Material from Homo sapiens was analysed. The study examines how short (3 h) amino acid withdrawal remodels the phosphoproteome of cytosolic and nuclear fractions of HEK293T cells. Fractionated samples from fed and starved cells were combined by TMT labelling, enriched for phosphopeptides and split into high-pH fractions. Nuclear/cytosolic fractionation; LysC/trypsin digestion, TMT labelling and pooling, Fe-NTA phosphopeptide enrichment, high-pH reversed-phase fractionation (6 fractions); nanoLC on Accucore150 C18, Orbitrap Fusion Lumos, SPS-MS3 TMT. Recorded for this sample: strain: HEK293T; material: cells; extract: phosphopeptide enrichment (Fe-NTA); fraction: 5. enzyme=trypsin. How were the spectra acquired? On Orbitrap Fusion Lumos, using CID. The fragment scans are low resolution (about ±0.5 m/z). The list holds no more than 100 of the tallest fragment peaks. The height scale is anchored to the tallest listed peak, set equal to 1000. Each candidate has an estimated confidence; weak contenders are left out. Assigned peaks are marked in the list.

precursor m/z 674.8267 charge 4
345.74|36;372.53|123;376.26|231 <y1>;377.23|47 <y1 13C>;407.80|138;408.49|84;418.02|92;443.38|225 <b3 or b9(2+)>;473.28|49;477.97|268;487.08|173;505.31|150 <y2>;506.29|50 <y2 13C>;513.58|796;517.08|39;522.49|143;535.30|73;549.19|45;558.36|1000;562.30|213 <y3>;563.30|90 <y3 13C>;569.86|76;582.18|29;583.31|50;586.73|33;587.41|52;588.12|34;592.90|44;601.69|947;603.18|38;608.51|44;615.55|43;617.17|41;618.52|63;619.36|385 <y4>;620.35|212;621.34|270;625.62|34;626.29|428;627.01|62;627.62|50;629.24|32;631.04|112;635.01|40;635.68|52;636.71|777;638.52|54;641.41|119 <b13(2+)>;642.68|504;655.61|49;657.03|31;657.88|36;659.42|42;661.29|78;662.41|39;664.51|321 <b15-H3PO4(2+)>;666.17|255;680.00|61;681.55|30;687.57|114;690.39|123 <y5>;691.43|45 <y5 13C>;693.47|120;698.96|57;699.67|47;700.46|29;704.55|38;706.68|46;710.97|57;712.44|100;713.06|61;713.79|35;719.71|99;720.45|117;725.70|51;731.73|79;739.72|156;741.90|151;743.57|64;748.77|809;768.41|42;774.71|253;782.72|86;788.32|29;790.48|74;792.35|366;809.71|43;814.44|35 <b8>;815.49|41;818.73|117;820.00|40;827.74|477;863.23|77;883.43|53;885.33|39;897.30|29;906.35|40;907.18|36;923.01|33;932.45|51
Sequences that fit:
1. (tmt)-AAAASAAAAS(ph)AASGSPGPGEGSAGGEK(tmt)	about even, 45%
2. (tmt)-AAAASAAAASAAS(ph)GSPGPGEGSAGGEK(tmt)	less likely, 30%
3. (tmt)-AAAASAAAASAASGS(ph)PGPGEGSAGGEK(tmt)	less likely, 25%
From protein: Transcription intermediary factor 1-beta (TRIM28, Q13263)
Location: 5-31
Organism: Homo sapiens